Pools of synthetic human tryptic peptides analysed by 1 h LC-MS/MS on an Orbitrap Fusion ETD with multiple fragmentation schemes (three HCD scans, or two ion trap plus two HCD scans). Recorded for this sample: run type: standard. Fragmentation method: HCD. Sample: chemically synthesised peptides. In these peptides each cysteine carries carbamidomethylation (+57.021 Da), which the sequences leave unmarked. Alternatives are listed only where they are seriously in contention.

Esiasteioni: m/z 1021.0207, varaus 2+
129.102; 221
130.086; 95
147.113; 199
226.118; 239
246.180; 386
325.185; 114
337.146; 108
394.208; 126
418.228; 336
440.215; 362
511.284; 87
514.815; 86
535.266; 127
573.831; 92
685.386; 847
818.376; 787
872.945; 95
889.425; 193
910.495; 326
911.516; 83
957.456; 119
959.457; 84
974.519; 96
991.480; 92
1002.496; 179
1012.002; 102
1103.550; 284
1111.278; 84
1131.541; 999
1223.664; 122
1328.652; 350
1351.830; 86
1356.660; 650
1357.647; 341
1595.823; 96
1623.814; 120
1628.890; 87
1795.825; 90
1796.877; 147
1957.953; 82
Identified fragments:
ion	m/z
y1	147.113
y2	246.180
y4	418.228
y7	685.386
y9	910.495
y12	1223.664
b4	535.266
b7	818.376
b8	889.425
b9	1002.496
b10	1131.541
b12	1356.660
b15	1623.814
y1-H2O	129.102
y1-NH3	130.086
a10	1103.550
a12	1328.652
a15	1595.823
p-H2O++	1012.002
int. PQ	226.118
int. PGIG	325.185
int. PGIGD	440.215
Rank 1: SRQYPADALEPQPGIGDVK
Reliability: 99%
PTMs: none; Chemical formula: C89H141N25O30; Theoretical neutral mass: 2040.0276 Da; Precursor neutral mass: 2040.027 Da; Order taken from the database: S1-Y4, P5-D7, P11-Q12, P13-I15, G16-D17